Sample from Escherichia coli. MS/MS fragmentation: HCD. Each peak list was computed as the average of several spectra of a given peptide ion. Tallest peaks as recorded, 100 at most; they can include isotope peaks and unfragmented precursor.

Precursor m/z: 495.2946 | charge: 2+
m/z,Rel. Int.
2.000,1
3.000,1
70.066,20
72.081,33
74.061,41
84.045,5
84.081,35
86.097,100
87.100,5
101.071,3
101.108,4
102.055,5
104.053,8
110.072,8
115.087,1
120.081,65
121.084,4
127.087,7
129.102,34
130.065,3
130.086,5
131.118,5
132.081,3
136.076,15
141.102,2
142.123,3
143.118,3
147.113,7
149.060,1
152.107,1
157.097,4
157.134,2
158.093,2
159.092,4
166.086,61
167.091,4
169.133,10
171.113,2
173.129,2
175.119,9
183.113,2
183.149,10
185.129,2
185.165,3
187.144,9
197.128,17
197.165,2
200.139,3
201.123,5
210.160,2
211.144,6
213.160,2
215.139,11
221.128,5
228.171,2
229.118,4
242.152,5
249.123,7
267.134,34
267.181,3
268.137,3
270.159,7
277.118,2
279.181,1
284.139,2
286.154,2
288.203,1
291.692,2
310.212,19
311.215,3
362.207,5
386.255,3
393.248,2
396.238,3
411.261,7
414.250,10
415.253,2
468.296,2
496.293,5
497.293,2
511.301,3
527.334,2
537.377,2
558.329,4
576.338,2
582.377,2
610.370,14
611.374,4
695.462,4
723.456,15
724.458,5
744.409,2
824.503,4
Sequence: KVWPVLTF
ID confidence: 99%
Lower-ranked matches: nothing close
Modified residues: none
Calculated monoisotopic mass: 988.5746 Da
Source protein: L-cystine transporter TcyP (tcyP, P77529)
Order not fixed by the main ion series: K1-V2
Fragment assignments: 70.07 immonium P, 72.08 immonium V, 74.06 immonium T, 84.08 immonium K-NH3, 86.10 immonium L/I, 87.10 immonium L/I isotope, 101.11 a_1, 120.08 immonium F, 121.08 immonium F isotope, 159.09 immonium W, 166.09 y_1, 167.09 y_1 isotope, 169.13 int. PV-CO, 185.17 int. VL-CO, 187.14 int. LT-CO, 197.13 int. PV, 210.16 b_2-H2O, 211.14 b_2-NH3, 213.16 int. VL, 215.14 int. LT, 228.17 b_2, 249.12 y_2-H2O, 267.13 y_2, 268.14 y_2 isotope, 284.14 int. WP, 286.15 int. VW, 310.21 int. PVL, 311.22 int. PVL isotope, 362.21 y_3-H2O, 386.26 a_3, 396.24 b_3-H2O, 411.26 int. PVLT, 414.25 b_3, 415.25 b_3 isotope, 496.29 int. WPVL, 497.29 int. WPVL isotope, 511.30 b_4, 558.33 y_5-H2O, 576.34 y_5, 582.38 a_5, 610.37 b_5, 611.37 b_5 isotope, 695.46 a_6, 723.46 b_6, 724.46 b_6 isotope, 744.41 y_6-H2O, 824.50 b_7